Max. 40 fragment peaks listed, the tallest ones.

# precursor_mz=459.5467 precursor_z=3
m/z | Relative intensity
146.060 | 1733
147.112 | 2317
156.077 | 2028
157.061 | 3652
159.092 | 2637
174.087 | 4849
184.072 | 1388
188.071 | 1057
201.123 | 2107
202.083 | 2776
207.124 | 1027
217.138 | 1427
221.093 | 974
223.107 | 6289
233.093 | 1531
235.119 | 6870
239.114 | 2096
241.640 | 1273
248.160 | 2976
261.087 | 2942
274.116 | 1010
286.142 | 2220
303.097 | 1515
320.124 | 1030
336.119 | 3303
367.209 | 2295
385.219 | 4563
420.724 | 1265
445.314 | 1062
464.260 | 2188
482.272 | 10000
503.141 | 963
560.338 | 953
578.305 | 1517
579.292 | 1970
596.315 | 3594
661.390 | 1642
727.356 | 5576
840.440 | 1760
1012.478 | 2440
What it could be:
1) NSYGDLMNPHTK [0.99]
Precursor mass error: -0.6 ppm; Explained intensity: 65%; Cleavages seen: 8 of 11; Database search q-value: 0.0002; Measured neutral mass: 1375.618 Da
Fragment matches: 147.11 -> y1; 174.09 -> a2; 184.07 -> b2-H2O; 202.08 -> b2; 207.12 -> internal-PH-CO; 221.09 -> internal-YG; 235.12 -> internal-PH; 239.11 -> internal-HT; 241.64 -> y4++; 248.16 -> y2; 286.14 -> internal-GDL; 336.12 -> internal-YGD; 367.21 -> y3-H2O; 385.22 -> y3; 420.72 -> y7++; 464.26 -> y4-H2O; 482.27 -> y4; 578.31 -> y5-H2O; 579.29 -> y5-NH3; 596.32 -> y5; 727.36 -> y6; 840.44 -> y7

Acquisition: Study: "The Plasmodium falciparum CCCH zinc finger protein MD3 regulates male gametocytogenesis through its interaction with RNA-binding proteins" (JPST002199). The sample: organism: Plasmodium falciparum. The protease here was trypsin. Ion dissociation was performed by HCD.